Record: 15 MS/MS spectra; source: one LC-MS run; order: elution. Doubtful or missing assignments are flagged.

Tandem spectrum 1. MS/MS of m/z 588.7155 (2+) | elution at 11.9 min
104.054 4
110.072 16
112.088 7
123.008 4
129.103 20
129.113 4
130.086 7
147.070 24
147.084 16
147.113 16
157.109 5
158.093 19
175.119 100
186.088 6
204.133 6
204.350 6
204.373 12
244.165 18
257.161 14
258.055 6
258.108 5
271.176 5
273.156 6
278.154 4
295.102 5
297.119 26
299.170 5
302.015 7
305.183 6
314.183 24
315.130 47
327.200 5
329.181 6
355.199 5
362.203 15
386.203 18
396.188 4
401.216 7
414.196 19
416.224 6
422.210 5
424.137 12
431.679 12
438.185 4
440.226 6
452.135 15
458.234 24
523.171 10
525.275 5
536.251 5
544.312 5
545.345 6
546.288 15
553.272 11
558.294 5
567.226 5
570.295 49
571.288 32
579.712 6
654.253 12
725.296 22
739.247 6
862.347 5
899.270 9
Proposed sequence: C(cam)N(-nh3)GHASEC(cam)MK
Conf.: 75%
Fragment matches:
104.054: imm M
110.072: imm H
129.103: y1-H2O
130.086: y1-NH3
147.113: y1
258.055: b2
278.154: y2
424.137: a4
431.679: y7++
438.185: y3
452.135: b4
523.171: b5
567.226: y4
579.712: precursor-H2O++
654.253: y5
725.296: y6
739.247: b7
862.347: y7
899.270: b8

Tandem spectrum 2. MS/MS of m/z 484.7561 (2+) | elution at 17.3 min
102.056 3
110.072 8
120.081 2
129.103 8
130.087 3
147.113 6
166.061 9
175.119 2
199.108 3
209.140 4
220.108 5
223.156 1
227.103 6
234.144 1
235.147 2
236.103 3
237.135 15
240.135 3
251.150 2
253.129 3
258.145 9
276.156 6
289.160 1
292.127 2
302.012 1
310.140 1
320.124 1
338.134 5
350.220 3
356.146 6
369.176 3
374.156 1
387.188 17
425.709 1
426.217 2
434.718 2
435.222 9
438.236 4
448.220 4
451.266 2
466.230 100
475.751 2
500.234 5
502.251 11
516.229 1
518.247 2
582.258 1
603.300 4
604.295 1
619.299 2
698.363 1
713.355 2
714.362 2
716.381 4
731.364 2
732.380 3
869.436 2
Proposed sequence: VHLTP(ox)EEK
Conf.: 75%
Fragment matches:
102.056: imm E
110.072: imm H
129.103: y1-H2O
130.087: y1-NH3
147.113: y1
209.140: a2
237.135: b2
258.145: y2-H2O
276.156: y2
350.220: b3
387.188: y3-H2O
426.217: y7-H2O++
435.222: y7++
451.266: b4
475.751: precursor-H2O++
500.234: y4-H2O
518.247: y4
619.299: y5
714.362: y6-H2O
732.380: y6
869.436: y7

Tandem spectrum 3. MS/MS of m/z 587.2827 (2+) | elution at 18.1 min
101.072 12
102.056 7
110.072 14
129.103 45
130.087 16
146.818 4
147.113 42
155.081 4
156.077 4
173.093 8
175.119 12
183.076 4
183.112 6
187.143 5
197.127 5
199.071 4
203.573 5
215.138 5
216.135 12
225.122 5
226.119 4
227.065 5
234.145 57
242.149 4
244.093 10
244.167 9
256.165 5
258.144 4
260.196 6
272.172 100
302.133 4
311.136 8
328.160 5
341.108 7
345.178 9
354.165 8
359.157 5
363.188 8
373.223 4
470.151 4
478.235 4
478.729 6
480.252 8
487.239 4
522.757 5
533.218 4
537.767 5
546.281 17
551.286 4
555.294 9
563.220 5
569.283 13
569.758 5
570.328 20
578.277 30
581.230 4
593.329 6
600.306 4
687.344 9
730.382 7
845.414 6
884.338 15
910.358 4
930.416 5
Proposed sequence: EAQN(deam)HISM(ox)VK
Conf.: 99%
Calculated mass: 1172.5496 Da; Explained intensity: 36%; Source protein: Nebulette (NEBL, O76041); Location: 775-784; Residues whose order the peaks leave open: S7-V9
Fragment matches:
101.072: imm Q
102.056: a1
110.072: imm H
129.103: y1-H2O
130.087: y1-NH3
147.113: y1
173.093: a2
183.076: b2-H2O
311.136: b3-H2O
478.235: y8-H2O++
478.729: y8-NH3++
480.252: y4
487.239: y8++
522.757: y9++
563.220: b5-H2O
578.277: precursor-H2O++
581.230: b5
593.329: y5
730.382: y6
845.414: y7
910.358: b8-H2O

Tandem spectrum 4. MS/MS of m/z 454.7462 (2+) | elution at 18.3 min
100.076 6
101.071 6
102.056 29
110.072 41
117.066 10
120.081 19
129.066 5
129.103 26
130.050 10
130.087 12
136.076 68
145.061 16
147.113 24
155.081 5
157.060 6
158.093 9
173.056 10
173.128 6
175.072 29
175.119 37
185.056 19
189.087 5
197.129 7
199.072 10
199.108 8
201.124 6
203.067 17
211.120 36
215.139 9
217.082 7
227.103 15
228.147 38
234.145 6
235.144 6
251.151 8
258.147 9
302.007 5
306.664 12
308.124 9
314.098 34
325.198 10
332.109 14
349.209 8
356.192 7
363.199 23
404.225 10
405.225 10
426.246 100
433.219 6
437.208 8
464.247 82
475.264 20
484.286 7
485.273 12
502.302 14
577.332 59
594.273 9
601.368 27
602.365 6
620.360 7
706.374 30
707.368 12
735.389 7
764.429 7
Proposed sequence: SGYVQQVK
Conf.: 60%
Fragment matches:
101.071: imm Q
117.066: a2
129.103: y1-H2O
130.087: y1-NH3
136.076: imm Y
145.061: b2
147.113: y1
308.124: b3
484.286: y4-H2O
485.273: y4-NH3
502.302: y4
601.368: y5
764.429: y6

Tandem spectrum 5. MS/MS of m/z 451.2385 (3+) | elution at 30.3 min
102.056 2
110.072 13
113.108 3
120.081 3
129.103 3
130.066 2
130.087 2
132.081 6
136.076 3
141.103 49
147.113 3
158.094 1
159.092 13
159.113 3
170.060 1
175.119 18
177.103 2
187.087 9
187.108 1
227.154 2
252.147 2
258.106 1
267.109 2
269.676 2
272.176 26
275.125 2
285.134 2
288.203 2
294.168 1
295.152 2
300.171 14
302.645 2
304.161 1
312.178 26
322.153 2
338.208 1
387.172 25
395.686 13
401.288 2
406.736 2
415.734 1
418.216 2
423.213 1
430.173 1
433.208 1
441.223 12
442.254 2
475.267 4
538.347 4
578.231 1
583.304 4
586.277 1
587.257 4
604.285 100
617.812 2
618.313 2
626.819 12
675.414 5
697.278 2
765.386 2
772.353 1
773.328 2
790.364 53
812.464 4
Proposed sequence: VSSEHHHHILR
Conf.: 99%
Calculated mass: 1350.6905 Da; Explained intensity: 16%; Source protein: Sarcoplasmic reticulum histidine-rich calcium-binding protein (HRC, P23327); Location: 169-179; Residues whose order the peaks leave open: S3-E4
Fragment matches:
102.056: imm E
110.072: imm H
158.094: y1-NH3
159.113: a2
175.119: y1
187.108: b2
269.676: y4++
288.203: y2
338.208: y5++
401.288: y3
406.736: y6++
418.216: y10+++
475.267: y7++
538.347: y4
583.304: y9++
617.812: y10-H2O++
626.819: y10++
812.464: y6

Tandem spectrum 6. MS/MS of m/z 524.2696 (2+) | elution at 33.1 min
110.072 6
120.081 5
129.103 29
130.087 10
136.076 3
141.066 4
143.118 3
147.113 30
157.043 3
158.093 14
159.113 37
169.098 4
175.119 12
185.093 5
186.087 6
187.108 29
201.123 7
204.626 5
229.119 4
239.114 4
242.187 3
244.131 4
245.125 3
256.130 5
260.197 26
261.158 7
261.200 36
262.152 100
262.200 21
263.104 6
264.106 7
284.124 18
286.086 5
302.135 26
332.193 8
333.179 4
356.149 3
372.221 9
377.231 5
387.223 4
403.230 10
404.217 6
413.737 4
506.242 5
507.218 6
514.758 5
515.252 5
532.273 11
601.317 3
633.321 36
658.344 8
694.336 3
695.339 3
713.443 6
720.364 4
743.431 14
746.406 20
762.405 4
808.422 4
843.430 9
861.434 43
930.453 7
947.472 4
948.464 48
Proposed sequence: VSDLTQ(deam)AANK
Conf.: 65%
Other candidates: VSDLTQAAN(deam)K [30%]
Source protein: Desmin (DES, P17661); Location: 300-309
Fragment matches, assuming the first:
129.103: y1-H2O
130.087: y1-NH3
147.113: y1
158.093: internal AN-CO
159.113: a2
169.098: b2-H2O
186.087: internal AN
187.108: b2
201.123: internal DL-CO
229.119: internal DL
244.131: y2-NH3
261.158: y2
284.124: b3-H2O
302.135: b3
332.193: y3
403.230: y4
532.273: y5
633.321: y6
746.406: y7
861.434: y8
930.453: y9-H2O
948.464: y9

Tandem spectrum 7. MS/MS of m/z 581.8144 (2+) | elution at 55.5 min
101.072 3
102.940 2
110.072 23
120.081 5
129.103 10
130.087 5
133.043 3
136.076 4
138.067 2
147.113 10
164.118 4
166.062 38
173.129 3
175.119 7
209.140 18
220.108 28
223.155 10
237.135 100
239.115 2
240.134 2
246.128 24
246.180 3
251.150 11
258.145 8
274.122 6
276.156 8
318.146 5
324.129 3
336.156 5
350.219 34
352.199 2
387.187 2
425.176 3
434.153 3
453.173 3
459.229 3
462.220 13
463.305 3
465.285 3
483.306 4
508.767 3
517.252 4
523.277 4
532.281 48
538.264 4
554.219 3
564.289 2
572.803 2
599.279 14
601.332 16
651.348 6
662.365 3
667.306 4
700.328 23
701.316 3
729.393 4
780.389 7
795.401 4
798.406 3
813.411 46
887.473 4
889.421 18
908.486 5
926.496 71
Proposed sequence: VHIITHGEEK
Conf.: 99%
Calculated mass: 1161.6142 Da; Explained intensity: 68%; Source protein: Myosin regulatory light chain 2, ventricular/cardiac muscle isoform (MYL2, P10916); Location: 156-165; Residues whose order the peaks leave open: G7-E8
Fragment matches:
110.072: imm H
129.103: y1-H2O
130.087: y1-NH3
147.113: y1
209.140: a2
223.155: internal HI-CO
237.135: b2
239.115: internal TH
251.150: internal HI
258.145: y2-H2O
276.156: y2
324.129: internal HGE
350.219: b3
352.199: internal ITH
387.187: y3-H2O
425.176: internal THGE
453.173: internal HGEE
462.220: y4
463.305: b4
465.285: internal HIIT
508.767: b9++
523.277: y9-H2O++
532.281: y9++
599.279: y5
700.328: y6
795.401: y7-H2O
813.411: y7
887.473: b8
908.486: y8-H2O
926.496: y8

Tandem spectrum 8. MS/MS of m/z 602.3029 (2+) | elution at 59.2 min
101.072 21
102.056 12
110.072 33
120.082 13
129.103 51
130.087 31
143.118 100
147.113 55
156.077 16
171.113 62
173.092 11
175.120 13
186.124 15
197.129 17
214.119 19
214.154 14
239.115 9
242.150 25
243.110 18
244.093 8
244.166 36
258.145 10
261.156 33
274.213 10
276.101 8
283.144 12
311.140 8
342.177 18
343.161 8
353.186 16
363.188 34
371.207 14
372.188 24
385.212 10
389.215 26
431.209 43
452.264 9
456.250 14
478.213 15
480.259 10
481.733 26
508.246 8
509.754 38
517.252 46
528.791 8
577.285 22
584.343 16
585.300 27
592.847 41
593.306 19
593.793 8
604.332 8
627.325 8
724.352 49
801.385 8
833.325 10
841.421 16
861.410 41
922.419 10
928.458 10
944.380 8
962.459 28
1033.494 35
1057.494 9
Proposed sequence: GIATHFVDSEK
Conf.: 99%
Calculated mass: 1202.5932 Da; Explained intensity: 60%; Source protein: 3-hydroxyisobutyryl-CoA hydrolase, mitochondrial (HIBCH, Q6NVY1); Location: 211-221; Residues whose order the peaks leave open: G1-I2
Fragment matches:
102.056: imm E
110.072: imm H
120.082: imm F
129.103: y1-H2O
130.087: y1-NH3
143.118: a2
147.113: y1
171.113: b2
173.092: internal AT
214.154: a3
239.115: internal TH
242.150: b3
258.145: y2-H2O
363.188: y3
431.209: y7++
452.264: a5
478.213: y4
480.259: b5
481.733: y8++
508.246: y9-H2O++
517.252: y9++
577.285: y5
593.793: precursor-NH3++
627.325: b6
724.352: y6
841.421: b8
861.410: y7
928.458: b9
962.459: y8
1033.494: y9
1057.494: b10

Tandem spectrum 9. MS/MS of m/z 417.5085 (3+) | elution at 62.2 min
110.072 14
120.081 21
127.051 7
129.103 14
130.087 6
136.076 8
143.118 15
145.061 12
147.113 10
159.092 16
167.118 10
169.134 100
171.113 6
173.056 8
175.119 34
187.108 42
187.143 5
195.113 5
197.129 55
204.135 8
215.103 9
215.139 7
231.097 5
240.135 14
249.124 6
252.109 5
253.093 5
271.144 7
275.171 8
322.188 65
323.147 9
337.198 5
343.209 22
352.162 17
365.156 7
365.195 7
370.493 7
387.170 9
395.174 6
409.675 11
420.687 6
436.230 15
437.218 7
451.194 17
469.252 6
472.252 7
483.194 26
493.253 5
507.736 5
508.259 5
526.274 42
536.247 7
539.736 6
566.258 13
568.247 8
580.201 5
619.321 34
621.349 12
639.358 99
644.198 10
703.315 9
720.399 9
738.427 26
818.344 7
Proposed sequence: N(deam)GLM(ox)DHEDFR
Conf.: 99%
Calculated mass: 1249.5034 Da; Explained intensity: 28%; Source protein: Alpha-actinin-2 (ACTN2, P35609); Location: 770-779; Residues whose order the peaks leave open: none
Fragment matches:
110.072: imm H
120.081: imm F
145.061: a2
173.056: b2
175.119: y1
322.188: y2
352.162: y5++
409.675: y6++
437.218: y3
451.194: y7-CH4SO++
483.194: y7++
507.736: y8-CH4SO++
536.247: y9-CH4SO++
539.736: y8++
566.258: y4
568.247: y9++
703.315: y5
818.344: y6

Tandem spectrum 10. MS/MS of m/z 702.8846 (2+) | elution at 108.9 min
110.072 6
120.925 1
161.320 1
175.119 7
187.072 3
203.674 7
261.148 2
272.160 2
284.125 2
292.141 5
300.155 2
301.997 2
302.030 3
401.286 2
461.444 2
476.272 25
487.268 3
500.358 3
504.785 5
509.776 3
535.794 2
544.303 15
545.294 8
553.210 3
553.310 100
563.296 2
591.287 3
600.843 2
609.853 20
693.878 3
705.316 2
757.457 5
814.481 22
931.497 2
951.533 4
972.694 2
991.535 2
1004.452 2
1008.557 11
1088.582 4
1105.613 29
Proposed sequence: ADIPGHGQEVLIR
Conf.: 99%
Calculated mass: 1403.7521 Da; Explained intensity: 86%; Source protein: Myoglobin (MB, P02144); Location: 20-32; Residues whose order the peaks leave open: A1-D2, Q8-E9
Fragment matches:
110.072: imm H
175.119: y1
187.072: b2
272.160: a3
292.141: internal PGH
300.155: b3
401.286: y3
476.272: y8++
500.358: y4
504.785: y9++
544.303: y10-H2O++
553.310: y10++
563.296: a6
591.287: b6
600.843: y11-H2O++
609.853: y11++
693.878: precursor-H2O++
757.457: y6
814.481: y7
951.533: y8
991.535: y9-NH3
1008.557: y9
1088.582: y10-NH3
1105.613: y10

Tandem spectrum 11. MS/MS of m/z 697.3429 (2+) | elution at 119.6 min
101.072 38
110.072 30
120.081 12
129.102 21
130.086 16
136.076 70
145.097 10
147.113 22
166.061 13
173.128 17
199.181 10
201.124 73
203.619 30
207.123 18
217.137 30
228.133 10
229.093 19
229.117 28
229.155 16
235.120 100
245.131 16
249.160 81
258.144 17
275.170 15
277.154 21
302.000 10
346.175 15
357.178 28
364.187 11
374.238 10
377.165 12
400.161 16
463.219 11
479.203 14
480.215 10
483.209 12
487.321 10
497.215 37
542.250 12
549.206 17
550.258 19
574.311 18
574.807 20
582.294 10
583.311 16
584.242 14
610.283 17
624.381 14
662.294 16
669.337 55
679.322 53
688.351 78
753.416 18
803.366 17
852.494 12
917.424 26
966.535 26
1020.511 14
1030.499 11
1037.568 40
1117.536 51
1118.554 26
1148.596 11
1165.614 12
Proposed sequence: LYSLNDPTLN(deam)DK
Conf.: 85%
Calculated mass: 1392.6773 Da; Explained intensity: 30%; Source protein: Popeye domain-containing protein 1 (POPDC1, Q8NE79); Location: 261-272; Residues whose order the peaks leave open: L1-Y2, P7-L9, N10-D11
Fragment matches:
129.102: y1-H2O
130.086: y1-NH3
136.076: imm Y
147.113: y1
249.160: a2
277.154: b2
346.175: b3-H2O
364.187: b3
377.165: y3
550.258: y10-H2O++
688.351: y6
803.366: y7
917.424: y8
1030.499: y9
1117.536: y10

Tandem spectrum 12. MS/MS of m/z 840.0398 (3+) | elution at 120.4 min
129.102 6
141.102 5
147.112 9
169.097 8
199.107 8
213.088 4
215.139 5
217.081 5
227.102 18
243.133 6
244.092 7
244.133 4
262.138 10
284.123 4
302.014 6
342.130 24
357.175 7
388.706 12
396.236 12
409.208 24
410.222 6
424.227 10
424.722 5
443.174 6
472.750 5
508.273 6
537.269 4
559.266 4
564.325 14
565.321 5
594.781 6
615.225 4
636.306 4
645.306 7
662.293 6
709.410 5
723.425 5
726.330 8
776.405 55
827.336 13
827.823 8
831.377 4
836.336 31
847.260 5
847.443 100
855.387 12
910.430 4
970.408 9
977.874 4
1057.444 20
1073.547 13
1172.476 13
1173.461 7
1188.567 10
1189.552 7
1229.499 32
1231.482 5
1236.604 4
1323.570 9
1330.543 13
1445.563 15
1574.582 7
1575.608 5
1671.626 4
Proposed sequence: APARPAPDAPEDTGDSDEW(diox)VFDK
Conf.: 85%
Calculated mass: 2517.0932 Da; Explained intensity: 80%; Source protein: Myosin-binding protein C, cardiac-type (MYBPC3, Q14896); Location: 693-715; Residues whose order the peaks leave open: A1-P2, A3-R4, P5-A6, P7-D8, E18-W19
Fragment matches:
129.102: y1-H2O
141.102: a2
147.112: y1
169.097: b2
199.107: internal PE-CO
213.088: internal PD
217.081: internal DT
227.102: internal PE
244.133: y2-H2O
262.138: y2
284.123: internal APD
342.130: internal PED
388.706: b8++
396.236: b4
409.208: y3
424.227: b9++
443.174: internal PEDT
472.750: b10++
508.273: y4
537.269: b11++
564.325: b6
594.781: b12++
615.225: internal PEDTGD
636.306: b13-H2O++
645.306: b13++
776.405: b8
827.336: y14-H2O++
827.823: y14-NH3++
836.336: y14++
847.443: b9
855.387: y6
970.408: y7
1057.444: y8
1073.547: b11
1172.476: y9
1188.567: b12
1229.499: y10
1330.543: y11
1445.563: y12

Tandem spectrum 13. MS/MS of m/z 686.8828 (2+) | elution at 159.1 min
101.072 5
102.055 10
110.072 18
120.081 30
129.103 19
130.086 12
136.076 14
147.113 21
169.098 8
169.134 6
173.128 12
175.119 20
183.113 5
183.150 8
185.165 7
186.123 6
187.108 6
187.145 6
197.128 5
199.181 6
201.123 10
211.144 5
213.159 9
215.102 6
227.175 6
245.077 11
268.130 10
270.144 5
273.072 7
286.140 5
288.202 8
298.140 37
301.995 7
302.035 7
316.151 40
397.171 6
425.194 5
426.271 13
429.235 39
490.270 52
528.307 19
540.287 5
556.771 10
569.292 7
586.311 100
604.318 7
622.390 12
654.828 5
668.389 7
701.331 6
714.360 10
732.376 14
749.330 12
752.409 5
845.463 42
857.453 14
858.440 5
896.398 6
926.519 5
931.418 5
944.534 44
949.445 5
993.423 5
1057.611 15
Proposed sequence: DSLLVIQW(ox)NIR
Conf.: 75%
Fragment matches:
101.072: imm Q
175.119: y1
288.202: y2
298.140: b3-H2O
316.151: b3
429.235: b4
528.307: b5
586.311: y4-H2O
604.318: y4
732.376: y5
752.409: b7-NH3
845.463: y6
944.534: y7
1057.611: y8

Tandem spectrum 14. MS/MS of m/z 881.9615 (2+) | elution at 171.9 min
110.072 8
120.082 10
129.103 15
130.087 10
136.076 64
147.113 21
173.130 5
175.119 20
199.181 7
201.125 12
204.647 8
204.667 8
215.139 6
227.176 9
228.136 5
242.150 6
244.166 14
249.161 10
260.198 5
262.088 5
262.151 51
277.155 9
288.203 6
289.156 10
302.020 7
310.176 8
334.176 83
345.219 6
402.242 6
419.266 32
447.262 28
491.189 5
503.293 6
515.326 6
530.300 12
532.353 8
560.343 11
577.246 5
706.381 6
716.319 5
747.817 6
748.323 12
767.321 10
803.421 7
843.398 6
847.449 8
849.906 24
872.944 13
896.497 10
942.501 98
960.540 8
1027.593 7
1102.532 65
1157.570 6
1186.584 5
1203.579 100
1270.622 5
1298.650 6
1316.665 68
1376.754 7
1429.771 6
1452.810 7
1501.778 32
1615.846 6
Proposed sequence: LGYILTC(cam)PS(fo)NLGTGLR
Conf.: 85%
Calculated mass: 1761.9084 Da; Explained intensity: 60%; Residues whose order the peaks leave open: L1-Y3, P8-L11, G12-G14
Fragment matches:
136.076: imm Y
175.119: y1
199.181: internal IL-CO
215.139: internal LT
227.176: internal IL
228.136: internal NL
249.161: internal YI-CO
262.088: internal TC(cam)
277.155: internal YI
288.203: y2
334.176: b3
419.266: a4
447.262: b4
503.293: y5
532.353: a5
560.343: b5
942.501: y9
1102.532: y10
1203.579: y11
1298.650: y12-H2O
1316.665: y12

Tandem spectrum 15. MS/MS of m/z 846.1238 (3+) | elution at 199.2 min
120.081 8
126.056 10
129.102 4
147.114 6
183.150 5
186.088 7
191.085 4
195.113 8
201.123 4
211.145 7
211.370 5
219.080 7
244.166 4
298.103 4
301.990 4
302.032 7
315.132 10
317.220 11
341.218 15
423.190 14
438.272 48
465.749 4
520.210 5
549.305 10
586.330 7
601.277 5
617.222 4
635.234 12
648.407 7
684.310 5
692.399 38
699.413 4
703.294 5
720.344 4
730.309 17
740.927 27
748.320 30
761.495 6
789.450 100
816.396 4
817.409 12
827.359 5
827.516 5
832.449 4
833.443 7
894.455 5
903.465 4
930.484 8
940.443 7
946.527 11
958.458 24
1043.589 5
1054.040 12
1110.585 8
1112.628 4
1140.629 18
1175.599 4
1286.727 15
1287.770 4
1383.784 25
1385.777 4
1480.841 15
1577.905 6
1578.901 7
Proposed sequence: M(ox)ATAEDLPLPPPPALEDLPLPPPK picked at isotope +1
Conf.: 99%
Calculated mass: 2534.3342 Da; Explained intensity: 66%; Source protein: Xin actin-binding repeat-containing protein 1 (XIRP1, Q702N8); Location: 16-39; Residues whose order the peaks leave open: M1-A2, T3-E5, P8-L9, P13-D17, P19-L20
Fragment matches:
129.102: y1-H2O
147.114: y1
183.150: internal LP-CO
191.085: a2
195.113: internal PP
211.145: internal LP
219.080: b2
244.166: y2
341.218: y3
438.272: y4
520.210: b5
617.222: b6-H2O
635.234: b6
648.407: y6
692.399: y13++
730.309: b7-H2O
740.927: y14++
748.320: b7
761.495: y7
789.450: y15++
827.359: b8-H2O
894.455: b9-CH4SO
940.443: b9-H2O
958.458: b9
1286.727: y12
1383.784: y13
1480.841: y14
1577.905: y15
1578.901: y15 13C

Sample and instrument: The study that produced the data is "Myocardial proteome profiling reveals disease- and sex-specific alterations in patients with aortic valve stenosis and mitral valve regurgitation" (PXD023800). Origin (species): Homo sapiens. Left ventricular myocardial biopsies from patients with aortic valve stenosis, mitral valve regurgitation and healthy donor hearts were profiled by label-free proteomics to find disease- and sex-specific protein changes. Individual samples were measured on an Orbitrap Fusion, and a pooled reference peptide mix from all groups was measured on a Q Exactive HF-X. Recorded for this sample: run type: pooled QC; method: Q Exactive HF-X, label-free data-dependent acquisition, unfractionated. Proteolysis was carried out with trypsin. Fragmentation technique: HCD.